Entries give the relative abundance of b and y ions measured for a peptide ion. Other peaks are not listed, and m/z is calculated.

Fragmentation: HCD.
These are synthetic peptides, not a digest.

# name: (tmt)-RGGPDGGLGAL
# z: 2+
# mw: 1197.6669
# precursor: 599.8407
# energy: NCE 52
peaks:
[132.102 61] <y_1>
[203.139 15] <y_2>
[260.160 1] <y_3>
[356.701 100] <b_5²⁺>
[385.211 24] <b_6²⁺>
[386.271 16] <b_1>
[413.722 32] <b_7²⁺>
[443.293 3] <b_2>
[470.264 4] <b_8²⁺>
[498.775 2] <b_9²⁺>
[500.314 4] <b_3>
[597.367 6] <b_4>
[712.394 21] <b_5>
[769.415 8] <b_6>
[826.437 15] <b_7>
[939.521 1] <b_8>
[996.542 1] <b_9>

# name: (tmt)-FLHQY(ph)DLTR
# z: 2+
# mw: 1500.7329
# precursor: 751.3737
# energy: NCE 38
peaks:
[175.119 67] <y_1>
[276.167 16] <y_2>
[377.239 96] <b_1>
[378.224 15] <b_4²⁺>
[389.251 100] <y_3>
[490.323 58] <b_2>
[499.739 17] <b_5²⁺>
[504.278 11] <y_4>
[506.716 10] <y_7²⁺>
[557.252 84] <b_6²⁺>
[563.258 3] <y_8²⁺>
[613.794 9] <b_7²⁺>
[627.382 43] <b_3>
[747.307 12] <y_5>
[755.440 12] <b_4>
[875.366 15] <y_6>
[998.470 6] <b_5>
[1012.425 36] <y_7>
[1113.497 34] <b_6>
[1125.509 25] <y_8>
[1226.581 7] <b_7>

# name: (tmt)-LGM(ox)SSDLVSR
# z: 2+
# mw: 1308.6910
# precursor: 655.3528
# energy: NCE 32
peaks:
[175.119 36] <y_1>
[262.151 7] <y_2>
[343.254 31] <b_1>
[361.219 3] <y_3>
[400.276 8] <b_2>
[474.303 100] <y_4>
[547.311 4] <b_3>
[589.330 4] <y_5>
[634.343 5] <b_4>
[676.362 13] <y_6>
[763.394 10] <y_7>
[836.402 31] <b_6>
[949.486 11] <b_7>
[967.451 9] <y_9>
[1048.555 7] <b_8>
[1135.587 4] <b_9>

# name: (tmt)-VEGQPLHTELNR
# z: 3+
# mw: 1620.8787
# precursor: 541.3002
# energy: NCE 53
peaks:
[175.119 67] <y_1>
[289.162 13] <y_2>
[329.239 100] <b_1>
[402.246 23] <y_3>
[458.281 85] <b_2>
[515.303 80] <b_3>
[531.289 10] <y_4>
[632.336 22] <y_5>
[643.361 63] <b_4>
[740.414 3] <b_5>
[769.395 7] <y_6>
[853.498 2] <b_6>
[882.479 2] <y_7>
[979.532 2] <y_8>